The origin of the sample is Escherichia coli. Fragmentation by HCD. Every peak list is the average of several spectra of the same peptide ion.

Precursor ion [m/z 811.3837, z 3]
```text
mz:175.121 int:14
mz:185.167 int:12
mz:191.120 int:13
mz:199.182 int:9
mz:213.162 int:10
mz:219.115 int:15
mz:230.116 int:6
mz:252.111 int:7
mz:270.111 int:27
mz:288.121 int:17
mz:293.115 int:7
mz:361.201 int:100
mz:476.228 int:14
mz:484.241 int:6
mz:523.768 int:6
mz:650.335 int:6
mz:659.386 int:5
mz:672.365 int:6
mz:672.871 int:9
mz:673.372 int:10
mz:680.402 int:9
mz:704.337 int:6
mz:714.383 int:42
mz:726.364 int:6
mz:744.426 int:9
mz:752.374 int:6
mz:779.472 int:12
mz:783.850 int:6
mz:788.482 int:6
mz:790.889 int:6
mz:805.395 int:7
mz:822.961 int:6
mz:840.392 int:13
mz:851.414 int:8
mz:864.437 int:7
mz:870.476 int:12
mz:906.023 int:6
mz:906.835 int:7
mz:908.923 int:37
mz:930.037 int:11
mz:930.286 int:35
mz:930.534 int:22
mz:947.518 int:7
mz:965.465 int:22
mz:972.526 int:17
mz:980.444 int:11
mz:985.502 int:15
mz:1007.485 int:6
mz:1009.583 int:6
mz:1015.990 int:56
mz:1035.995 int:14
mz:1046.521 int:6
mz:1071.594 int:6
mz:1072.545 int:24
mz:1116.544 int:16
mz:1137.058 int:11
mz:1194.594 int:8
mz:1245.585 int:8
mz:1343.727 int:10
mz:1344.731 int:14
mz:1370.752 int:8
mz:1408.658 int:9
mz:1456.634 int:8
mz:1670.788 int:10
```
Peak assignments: 175.12 [y1] | 361.20 [y2] | 476.23 [y3] | 704.34 [y5] | 288.12 [b3] | 726.36 [b13++] | 790.89 [b14++] | 1007.49 [y16-H2O++] | 270.11 [b3-H2O] | 484.24 [b5-H2O] | 805.40 [parent-H2O+++]
Plausible peptides:
#1 GTEITLHLREGEDEF(+0.98)LDDWR (0.90)
Calculated mass: 2431.1292 Da
Explained intensity: 24%
Backbone bonds with an ion: 7 of 19
Source protein: Chaperone protein HtpG (htpG, P0A6Z3)
Taxon: Escherichia coli